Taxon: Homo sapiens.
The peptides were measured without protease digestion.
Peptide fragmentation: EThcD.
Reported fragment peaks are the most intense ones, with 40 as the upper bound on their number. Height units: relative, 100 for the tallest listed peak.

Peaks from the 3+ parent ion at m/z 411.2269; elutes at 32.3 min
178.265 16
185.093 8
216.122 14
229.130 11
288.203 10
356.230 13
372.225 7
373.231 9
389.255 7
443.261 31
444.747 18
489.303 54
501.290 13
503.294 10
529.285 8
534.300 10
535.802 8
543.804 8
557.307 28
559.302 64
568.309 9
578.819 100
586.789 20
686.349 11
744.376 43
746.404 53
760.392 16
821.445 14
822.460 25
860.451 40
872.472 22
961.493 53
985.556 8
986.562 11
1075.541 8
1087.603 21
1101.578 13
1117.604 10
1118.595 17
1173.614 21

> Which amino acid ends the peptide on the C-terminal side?
The residue is leucine or isoleucine (L/I).

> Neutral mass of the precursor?
1230.659 Da, which is the difference m/z − 1.00728 multiplied by 3.

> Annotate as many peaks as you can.
288.203 y2 +RL, 389.255 y3 +T, 503.294 y4 +N, 760.392 y6 +QE, 444.747 y7++ +K, 501.290 y8++ +I, 373.231 z3 +TRL, 744.376 z6 +QEN, 872.472 z7 +K, 985.556 z8 +I, 543.804 z9++ +T, 489.303 c4, 746.404 c6 +QE, 860.451 c7 +N, 961.493 c8 +T, 1117.604 c9 +R, 559.302 c9++, 372.225 y3-NH3, 986.562 z8+H, 1087.603 z9+H

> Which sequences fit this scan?
ETIKQENTRL
Reliability: 99%
Next best: nothing close

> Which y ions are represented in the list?
y2, y3, y4, y6, y7 and y8.